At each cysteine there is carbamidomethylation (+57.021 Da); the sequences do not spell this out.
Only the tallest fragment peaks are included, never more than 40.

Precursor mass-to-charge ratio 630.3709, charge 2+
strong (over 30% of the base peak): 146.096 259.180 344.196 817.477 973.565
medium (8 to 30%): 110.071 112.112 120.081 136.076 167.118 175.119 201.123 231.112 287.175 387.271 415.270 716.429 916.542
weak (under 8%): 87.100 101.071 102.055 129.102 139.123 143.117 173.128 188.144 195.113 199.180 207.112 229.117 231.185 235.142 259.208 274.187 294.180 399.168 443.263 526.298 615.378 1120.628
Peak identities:
- 175.119: y1
- 274.187: y2
- 387.271: y3
- 615.378: y5
- 716.429: y6
- 817.477: y7
- 916.542: y8
- 973.565: y9
- 1120.628: y10
- 287.175: b2
- 344.196: b3
- 443.263: b4
- 526.298: b5-H2O
- 112.112: a1
- 259.180: a2
- 415.270: a4
- 173.128: VT-CO internal
- 201.123: VT internal
- 229.117: LD internal
- 120.081: F immonium
Ranked matches: {"(+26.02)-IFGVTTLDIVR": "85%", "something unlisted": "15%"}
Calculated monoisotopic mass: 1258.7285 Da | Intensity explained: 72% | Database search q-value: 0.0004 | Species: Mus musculus | Neutral mass: 1258.727 Da

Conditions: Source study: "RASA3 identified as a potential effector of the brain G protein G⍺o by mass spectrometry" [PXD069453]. The sample was obtained from Mus musculus. The sample: material: whole brain lysate immunoprecipitate; treatment: anti-Gαo IP, GDP; dose: 100 µM nucleotide; extract: gel plug in-gel tryptic digest. Proteolysis was carried out with trypsin. MS used: Q Exactive Plus.